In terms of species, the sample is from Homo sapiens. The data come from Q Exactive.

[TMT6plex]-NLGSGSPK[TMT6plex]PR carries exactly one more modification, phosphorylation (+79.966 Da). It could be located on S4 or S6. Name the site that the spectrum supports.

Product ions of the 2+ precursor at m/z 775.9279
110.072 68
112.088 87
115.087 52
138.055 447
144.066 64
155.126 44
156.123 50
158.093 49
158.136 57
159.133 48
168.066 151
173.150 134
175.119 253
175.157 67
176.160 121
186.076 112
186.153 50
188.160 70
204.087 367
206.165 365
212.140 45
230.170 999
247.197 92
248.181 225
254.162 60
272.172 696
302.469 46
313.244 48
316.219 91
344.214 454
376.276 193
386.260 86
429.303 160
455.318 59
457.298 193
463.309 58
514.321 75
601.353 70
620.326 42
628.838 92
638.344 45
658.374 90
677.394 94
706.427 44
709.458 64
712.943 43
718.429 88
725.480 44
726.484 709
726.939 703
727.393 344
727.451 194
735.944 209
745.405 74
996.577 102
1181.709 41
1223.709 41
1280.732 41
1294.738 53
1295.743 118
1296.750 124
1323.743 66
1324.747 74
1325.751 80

The modification must be on S6, not on S4, to fit b4+ at 601.353 and b5+ at 658.374. The modified site is S6, giving [TMT6plex]-NLGSGS[Phospho]PK[TMT6plex]PR.

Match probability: 0.99
Peak identities: R-NH3 immonium at 112.09 | y1-NH3+ at 158.09 | y1+ at 175.12 | tag ion at 230.17 | y2-H2O+ at 254.16 | y2+ at 272.17 | a1+ at 316.22 | b1+ at 344.21 | a2+ at 429.30 | int PK[TMT6plex] at 455.32 | b2+ at 457.30 | b3+ at 514.32 | b4+ at 601.35 | b5+ at 658.37 | y4-NH3+ at 709.46 | y4+ at 726.48 | parent-H3PO4++ at 726.94 | b6-H3PO4+ at 727.39 | parent-H3PO4++ 13C at 727.45 | y8-H3PO4+ at 996.58 | b8-H3PO4+ at 1181.71